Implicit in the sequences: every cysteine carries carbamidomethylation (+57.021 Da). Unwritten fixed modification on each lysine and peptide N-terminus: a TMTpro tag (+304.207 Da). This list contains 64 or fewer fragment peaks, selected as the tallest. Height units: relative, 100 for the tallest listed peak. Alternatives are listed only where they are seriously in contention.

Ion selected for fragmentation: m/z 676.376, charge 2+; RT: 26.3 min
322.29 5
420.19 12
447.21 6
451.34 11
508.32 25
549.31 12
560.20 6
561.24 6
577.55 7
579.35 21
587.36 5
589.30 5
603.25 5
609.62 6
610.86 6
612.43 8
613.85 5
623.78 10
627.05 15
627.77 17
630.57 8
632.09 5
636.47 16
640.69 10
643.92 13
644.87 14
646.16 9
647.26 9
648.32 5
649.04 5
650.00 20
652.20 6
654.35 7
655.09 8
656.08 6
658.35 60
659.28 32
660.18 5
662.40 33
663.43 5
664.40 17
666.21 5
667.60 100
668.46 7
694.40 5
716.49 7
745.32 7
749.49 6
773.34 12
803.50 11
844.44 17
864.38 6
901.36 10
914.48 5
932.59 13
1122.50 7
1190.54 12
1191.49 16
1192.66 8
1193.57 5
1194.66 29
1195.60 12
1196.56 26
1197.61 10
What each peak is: 420.19 = b1 | 451.34 = y1 | 508.32 = y2 | 549.31 = b2 | 579.35 = y3 | 636.47 = b3 | 667.60 = precursor-H2O^2+ | 716.49 = y4 | 773.34 = b4 | 803.50 = y5 | 844.44 = b5 | 901.36 = b6 | 914.48 = y6-H2O | 932.59 = y6
ID: DESHAGK (confidence 99%)
Modified residues: only the fixed ones
Molecular formula: C45[13C]14H96N12[15N]4O19
Backbone bonds with an ion: 6 of 6
Observed mass: 1350.737 Da

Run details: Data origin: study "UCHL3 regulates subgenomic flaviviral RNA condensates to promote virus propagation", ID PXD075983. Derived from Homo sapiens. Experimental condition: strain: HEK293; material: streptavidin pulldown of cell lysate; extract: biotinylated proteins (BASU proximity labelling, streptavidin enrichment); mixed conditions: ZIKV sfRNA-BoxB or control RNA motif, Zika virus or mock infection. Protein cleavage by trypsin. Note that the data were acquired on Q Exactive HF with CID fragmentation. Fragment tolerance: 0.5 m/z.